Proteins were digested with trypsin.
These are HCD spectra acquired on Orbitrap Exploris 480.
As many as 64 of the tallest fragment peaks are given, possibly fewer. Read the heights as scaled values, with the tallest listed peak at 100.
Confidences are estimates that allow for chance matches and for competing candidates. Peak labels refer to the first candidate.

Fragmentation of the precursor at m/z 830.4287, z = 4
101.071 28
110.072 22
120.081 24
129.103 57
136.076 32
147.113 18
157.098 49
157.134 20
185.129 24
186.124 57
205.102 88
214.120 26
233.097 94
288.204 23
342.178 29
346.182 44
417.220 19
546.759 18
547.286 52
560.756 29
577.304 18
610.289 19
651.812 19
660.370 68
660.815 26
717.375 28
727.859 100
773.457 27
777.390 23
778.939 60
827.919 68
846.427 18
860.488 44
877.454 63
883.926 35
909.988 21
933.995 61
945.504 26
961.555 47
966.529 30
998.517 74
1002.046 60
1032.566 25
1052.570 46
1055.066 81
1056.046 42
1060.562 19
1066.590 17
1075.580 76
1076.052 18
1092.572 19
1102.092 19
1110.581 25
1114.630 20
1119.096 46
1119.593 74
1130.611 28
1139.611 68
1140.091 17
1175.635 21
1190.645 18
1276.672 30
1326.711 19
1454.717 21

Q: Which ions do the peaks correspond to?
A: [(101.071, "imm Q"), (110.072, "imm H"), (129.103, "y1-H2O"), (136.076, "imm Y"), (147.113, "y1"), (157.134, "internal LA-CO"), (185.129, "internal LA"), (205.102, "a2"), (233.097, "b2"), (346.182, "b3"), (417.220, "b4"), (577.304, "y5"), (727.859, "y13++"), (777.390, "y14++"), (827.919, "y15++"), (877.454, "y16++"), (933.995, "y17++"), (998.517, "y18++"), (1055.066, "y19++"), (1110.581, "y20-NH3++"), (1119.096, "y20++"), (1119.593, "b20-NH3++"), (1175.635, "y21++"), (1454.717, "y13")]

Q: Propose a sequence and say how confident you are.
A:
  TMLASYTSNLQLELVTVPHRDGLSDMDALK | 99%
Apparently also in the isolation window: NVQFALNSAKLDASATSILTEAAR [z=3] - b2 214.120, b3 342.178, y5 547.286, y6 660.370, y7 773.457, y8 860.488, y12 1190.645